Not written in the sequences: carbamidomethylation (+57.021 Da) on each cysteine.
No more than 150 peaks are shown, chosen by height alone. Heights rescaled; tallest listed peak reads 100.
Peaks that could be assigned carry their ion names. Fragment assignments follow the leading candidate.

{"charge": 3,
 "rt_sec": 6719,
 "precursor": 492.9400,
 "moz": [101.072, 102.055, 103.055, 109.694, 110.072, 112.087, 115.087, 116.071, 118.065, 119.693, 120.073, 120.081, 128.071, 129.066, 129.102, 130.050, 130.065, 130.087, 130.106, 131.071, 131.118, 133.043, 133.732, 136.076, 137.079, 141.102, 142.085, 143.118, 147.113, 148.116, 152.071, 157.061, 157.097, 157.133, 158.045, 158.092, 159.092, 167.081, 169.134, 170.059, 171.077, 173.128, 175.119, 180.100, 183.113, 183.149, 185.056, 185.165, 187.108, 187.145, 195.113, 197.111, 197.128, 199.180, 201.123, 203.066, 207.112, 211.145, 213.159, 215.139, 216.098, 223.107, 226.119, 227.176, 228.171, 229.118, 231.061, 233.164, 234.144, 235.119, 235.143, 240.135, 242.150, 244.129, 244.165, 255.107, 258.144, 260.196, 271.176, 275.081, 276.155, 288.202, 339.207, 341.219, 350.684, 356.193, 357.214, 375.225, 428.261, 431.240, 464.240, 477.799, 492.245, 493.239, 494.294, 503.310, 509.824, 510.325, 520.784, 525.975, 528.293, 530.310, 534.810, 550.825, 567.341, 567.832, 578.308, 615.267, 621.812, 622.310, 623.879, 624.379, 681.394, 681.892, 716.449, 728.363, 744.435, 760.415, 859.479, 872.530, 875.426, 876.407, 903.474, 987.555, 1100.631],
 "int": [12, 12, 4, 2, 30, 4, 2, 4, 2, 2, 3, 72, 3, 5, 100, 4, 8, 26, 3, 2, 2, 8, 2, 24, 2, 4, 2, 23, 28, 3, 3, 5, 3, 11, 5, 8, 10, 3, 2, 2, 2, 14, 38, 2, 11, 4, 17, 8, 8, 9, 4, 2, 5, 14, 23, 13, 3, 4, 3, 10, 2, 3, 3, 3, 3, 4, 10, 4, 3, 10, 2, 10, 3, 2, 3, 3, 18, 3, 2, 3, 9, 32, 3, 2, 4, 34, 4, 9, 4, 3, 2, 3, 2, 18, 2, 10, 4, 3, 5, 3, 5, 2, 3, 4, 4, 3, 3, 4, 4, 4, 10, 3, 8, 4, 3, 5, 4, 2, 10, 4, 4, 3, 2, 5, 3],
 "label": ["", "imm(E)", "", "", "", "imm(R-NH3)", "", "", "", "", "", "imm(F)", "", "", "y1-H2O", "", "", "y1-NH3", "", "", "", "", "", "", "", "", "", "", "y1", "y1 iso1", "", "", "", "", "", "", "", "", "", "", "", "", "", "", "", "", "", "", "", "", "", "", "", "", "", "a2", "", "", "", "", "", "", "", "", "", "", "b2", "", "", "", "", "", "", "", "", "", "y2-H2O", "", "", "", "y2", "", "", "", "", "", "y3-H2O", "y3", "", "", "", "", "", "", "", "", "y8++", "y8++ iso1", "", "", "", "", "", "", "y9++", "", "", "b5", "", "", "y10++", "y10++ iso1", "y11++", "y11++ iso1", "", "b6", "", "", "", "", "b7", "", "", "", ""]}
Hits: {"N[Deamidated]DLDRLFVKVEK": "99%"}
Modifications: deamidation on N1
Elemental formula: C66H109N17O21
Theoretical neutral mass: 1475.7984 Da
Matched intensity: 36%
Residues the ladder does not order: V8-K9

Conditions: The sample comes from Homo sapiens. Sample conditions: material: fibroblast cells; treatment: interleukin 1-beta; extract: nuclear protein fraction; method: data-dependent LC-MS/MS, Q Exactive, label-free. Enzyme used for proteolysis: trypsin. Dissociation method: HCD.